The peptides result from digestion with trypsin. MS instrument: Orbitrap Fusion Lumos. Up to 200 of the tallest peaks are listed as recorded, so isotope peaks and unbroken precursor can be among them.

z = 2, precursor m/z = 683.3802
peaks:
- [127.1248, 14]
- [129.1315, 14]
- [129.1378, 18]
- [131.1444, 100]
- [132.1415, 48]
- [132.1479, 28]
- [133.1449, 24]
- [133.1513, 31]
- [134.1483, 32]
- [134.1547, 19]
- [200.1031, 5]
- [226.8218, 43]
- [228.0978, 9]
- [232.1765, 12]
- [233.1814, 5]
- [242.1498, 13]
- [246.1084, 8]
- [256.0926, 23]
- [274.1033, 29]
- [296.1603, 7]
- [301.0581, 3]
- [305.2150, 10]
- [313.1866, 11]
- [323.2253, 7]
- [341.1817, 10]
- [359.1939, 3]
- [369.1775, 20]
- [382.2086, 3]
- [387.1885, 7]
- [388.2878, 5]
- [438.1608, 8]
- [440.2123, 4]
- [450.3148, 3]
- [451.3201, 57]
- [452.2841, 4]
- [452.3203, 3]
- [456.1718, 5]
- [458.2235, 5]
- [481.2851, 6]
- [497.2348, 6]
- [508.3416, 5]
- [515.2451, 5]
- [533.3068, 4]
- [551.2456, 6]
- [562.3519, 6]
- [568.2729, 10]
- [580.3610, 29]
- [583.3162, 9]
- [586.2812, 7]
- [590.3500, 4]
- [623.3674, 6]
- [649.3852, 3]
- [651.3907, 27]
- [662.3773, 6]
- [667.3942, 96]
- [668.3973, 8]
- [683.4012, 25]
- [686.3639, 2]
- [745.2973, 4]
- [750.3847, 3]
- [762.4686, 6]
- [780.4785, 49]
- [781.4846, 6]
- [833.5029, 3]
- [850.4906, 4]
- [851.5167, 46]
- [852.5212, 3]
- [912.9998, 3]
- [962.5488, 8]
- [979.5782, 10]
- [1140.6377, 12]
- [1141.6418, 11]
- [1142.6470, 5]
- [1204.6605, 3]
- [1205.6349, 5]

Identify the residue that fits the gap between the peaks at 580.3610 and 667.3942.
The gap amounts to 87.0332; the matching residue is serine (S) at residue mass 87.0320.

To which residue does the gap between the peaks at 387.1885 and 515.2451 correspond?
With a residue mass of 128.0586, glutamine (Q) matches the gap of 128.0566.

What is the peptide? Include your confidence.
1. DGTLQALSEK[+304.2071] (prob. 99%)

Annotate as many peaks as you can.
y1: 451.3201
y2: 580.3610
y3: 667.3942
y4: 780.4785
y5: 851.5167
y6: 979.5782
b3: 274.1033
b4: 387.1885
b5: 515.2451
b6: 586.2812
y2-H2O: 562.3519
y3-H2O: 649.3852
y4-H2O: 762.4686
y5-H2O: 833.5029
y6-NH3: 962.5488
y6-H2O++: 481.2851
b3-H2O: 256.0926
b4-H2O: 369.1775
b5-H2O: 497.2348
b6-H2O: 568.2729
a3: 246.1084
a4: 359.1939
QA internal: 200.1031
LQ internal: 242.1498
LQA internal: 313.1866
cleaved tag: 305.2150
reporter: 127.1248
reporter: 129.1315
reporter: 129.1378
reporter: 131.1444
reporter: 132.1415
reporter: 132.1479
reporter: 133.1449
reporter: 133.1513
reporter: 134.1483
reporter: 134.1547
y1 iso1: 452.3203
y3 iso1: 668.3973
y4 iso1: 781.4846
y5 iso1: 852.5212

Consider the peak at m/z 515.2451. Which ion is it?
Peak at m/z 515.2451, assigned b5: the first 5 residues (DGTLQ), charge 1+.

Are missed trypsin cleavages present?
No, none.

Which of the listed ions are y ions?
y1, y2, y3, y4, y5 and y6.

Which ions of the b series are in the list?
b3, b4, b5 and b6.